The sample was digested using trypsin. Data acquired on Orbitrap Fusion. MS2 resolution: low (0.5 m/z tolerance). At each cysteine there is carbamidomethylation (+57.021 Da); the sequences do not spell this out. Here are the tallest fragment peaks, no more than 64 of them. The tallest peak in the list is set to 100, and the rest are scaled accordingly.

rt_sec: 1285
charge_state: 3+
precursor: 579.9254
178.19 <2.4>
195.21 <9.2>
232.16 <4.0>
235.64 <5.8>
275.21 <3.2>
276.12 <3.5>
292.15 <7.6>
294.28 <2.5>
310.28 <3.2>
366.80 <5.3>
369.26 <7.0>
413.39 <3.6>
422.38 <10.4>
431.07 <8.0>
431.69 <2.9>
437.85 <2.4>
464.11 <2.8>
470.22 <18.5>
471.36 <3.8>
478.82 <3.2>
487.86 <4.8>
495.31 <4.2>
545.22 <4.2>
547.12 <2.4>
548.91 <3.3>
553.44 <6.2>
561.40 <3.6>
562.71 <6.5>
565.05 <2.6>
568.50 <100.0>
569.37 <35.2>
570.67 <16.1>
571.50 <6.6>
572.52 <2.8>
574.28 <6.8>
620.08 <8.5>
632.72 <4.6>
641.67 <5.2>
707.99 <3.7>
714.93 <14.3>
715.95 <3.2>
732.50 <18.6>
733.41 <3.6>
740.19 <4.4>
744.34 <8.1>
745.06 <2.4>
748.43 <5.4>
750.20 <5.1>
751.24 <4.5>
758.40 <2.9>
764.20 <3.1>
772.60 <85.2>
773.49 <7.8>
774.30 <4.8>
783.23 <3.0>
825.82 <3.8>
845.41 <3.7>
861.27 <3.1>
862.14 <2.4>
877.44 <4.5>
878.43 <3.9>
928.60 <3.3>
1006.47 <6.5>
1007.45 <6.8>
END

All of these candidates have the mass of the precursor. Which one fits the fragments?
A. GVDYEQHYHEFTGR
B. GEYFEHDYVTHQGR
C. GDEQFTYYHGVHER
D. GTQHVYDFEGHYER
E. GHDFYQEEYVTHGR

E, sequence GHDFYQEEYVTHGR.

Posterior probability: 99%
Annotated peaks: b_2 195.21 | y_2 232.16 | b_3-H2O 292.15 | b_3 310.28 | y_3 369.26 | y_4 470.22 | y_4 M+1 471.36 | b_5 620.08 | y_11^2 714.93 | y_6 732.50 | y_6 M+1 733.41 | b_6 748.43 | y_12^2 772.60 | b_7 877.44 | b_8 1006.47